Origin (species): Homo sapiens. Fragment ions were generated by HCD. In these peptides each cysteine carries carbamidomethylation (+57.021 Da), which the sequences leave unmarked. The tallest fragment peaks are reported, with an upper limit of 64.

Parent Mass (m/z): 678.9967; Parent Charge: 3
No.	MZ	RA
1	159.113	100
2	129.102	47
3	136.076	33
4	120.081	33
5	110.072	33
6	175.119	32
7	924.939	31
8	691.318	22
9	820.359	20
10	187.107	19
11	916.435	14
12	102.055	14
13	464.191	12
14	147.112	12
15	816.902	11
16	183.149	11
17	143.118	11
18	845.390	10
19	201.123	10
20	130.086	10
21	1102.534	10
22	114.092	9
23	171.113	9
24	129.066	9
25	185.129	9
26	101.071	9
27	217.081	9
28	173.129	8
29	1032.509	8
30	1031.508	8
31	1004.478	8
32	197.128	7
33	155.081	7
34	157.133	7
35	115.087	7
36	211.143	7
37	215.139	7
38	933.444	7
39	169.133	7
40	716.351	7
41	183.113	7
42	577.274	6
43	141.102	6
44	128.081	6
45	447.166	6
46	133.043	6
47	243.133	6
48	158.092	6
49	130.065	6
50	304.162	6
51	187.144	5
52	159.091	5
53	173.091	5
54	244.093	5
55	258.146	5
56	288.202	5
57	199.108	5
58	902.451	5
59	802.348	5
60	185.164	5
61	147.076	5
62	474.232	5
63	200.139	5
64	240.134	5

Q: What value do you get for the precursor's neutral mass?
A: By the relation M = (m/z − 1.00728) × 3, M is 2033.968 Da.

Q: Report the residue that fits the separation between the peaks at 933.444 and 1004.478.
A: Gap of 71.034 observed, consistent with residue mass 71.037 for alanine (A).

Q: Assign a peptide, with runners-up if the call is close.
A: SVSETRLEEALENLCER, probability 0.99

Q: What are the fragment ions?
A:
a2 159.113
y1 175.119
y15(2+) 924.939
y5 691.318
y6 820.359
b2 187.107
imm(E) 102.055
y3 464.191
y13(2+) 816.902
b10 1102.534
int. AL 185.129
int. SE 217.081
b9 M+1 1032.509
b9 1031.508
y8 1004.478
int. AL-CO 157.133
int. LE-CO 215.139
y7 933.444
y4 577.274
y3-NH3 447.166
imm(C(cam)) 133.043
int. LE 243.133
y1-NH3 158.092
y2 304.162
int. EN 244.093
b8 902.451
y6-H2O 802.348
int. SETR 474.232

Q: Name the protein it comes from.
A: Protein canopy homolog 4 (CNPY4, Q8N129), residues 80 to 96.

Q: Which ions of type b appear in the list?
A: b2, b8, b9 and b10.